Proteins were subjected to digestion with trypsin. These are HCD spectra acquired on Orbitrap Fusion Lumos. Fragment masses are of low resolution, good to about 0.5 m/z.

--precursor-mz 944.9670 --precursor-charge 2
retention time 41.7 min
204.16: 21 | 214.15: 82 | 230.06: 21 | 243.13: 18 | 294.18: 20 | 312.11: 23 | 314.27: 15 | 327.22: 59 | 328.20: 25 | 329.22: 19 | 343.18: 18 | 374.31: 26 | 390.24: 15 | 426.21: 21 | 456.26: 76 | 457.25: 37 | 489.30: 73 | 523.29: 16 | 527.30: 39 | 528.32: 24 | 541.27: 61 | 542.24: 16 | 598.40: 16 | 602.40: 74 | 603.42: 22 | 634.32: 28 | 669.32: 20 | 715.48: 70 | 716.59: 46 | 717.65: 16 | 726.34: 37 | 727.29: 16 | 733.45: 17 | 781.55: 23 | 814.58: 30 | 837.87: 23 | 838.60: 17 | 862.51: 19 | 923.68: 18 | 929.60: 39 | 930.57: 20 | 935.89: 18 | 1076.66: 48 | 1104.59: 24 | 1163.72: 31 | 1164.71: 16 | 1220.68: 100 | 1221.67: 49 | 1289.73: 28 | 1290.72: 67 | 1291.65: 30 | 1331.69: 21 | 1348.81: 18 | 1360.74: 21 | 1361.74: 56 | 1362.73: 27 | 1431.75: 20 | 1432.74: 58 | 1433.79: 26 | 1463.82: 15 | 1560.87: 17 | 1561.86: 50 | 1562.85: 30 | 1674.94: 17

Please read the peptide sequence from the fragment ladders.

Charge 2+ and m/z 944.9670 put the neutral mass of the precursor at 1887.919 Da.

y ions: C-terminus first, starting mass water plus a proton (19.018):
y ion 374.31: +355.29 = an unread stretch
y ion 489.30: +114.99 = D
y ion 602.40: +113.10 = L/I
y ion 715.48: +113.08 = L/I
y ion 814.58: +99.10 = V
y ion 929.60: +115.02 = D
y ion 1076.66: +147.06 = F
y ion 1163.72: +87.06 = S
y ion 1220.68: +56.96 = G
y ion 1348.81: +128.13 = K/Q
y ion 1463.82: +115.01 = D
MH+ exceeds the last y ion by 425.11, corresponding to an unread stretch

For the b series, read from the N-terminus and start from a proton (1.007):
b ion 312.11: +311.10 = an unread stretch
b ion 426.21: +114.10 = N
b ion 541.27: +115.06 = D
b ion 669.32: +128.05 = K/Q
b ion 726.34: +57.02 = G

These steps get as far as (311.10 Da)ND(K/Q)GSFDVLLD(355.29 Da), leaving the gaps open. Leu and Ile weigh the same, so both are written L.

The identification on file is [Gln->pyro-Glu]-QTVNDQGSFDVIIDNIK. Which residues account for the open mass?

- [Gln->pyro-Glu]-QTV: calculated 311.148, observed 311.10
- NIK: calculated 355.222, observed 355.29
The peptide's calculated mass is 1887.921 Da.

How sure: 99%
Assigned peaks: 1220.68 is y11 | 602.40 is y5 | 489.30 is y4 | 715.48 is y6 | 541.27 is b5 | 1221.67 is y11 M+1 | 1076.66 is y9 | 929.60 is y8 | 726.34 is b7 | 1163.72 is y10 | 814.58 is y7 | 374.31 is y3 | 312.11 is b3 | 603.42 is y5 M+1 | 1331.69 is y12-17 | 426.21 is b4 | 669.32 is b6 | 930.57 is y8 M+1 | 294.18 is b3-18 | 243.13 is y2-17 | 935.89 is p-18^2 | 1348.81 is y12 | 1560.87 is y14-17 | 1164.71 is y10 M+1 | 523.29 is b5-18 | 542.24 is b5 M+1 | 727.29 is b7 M+1 | 1463.82 is y13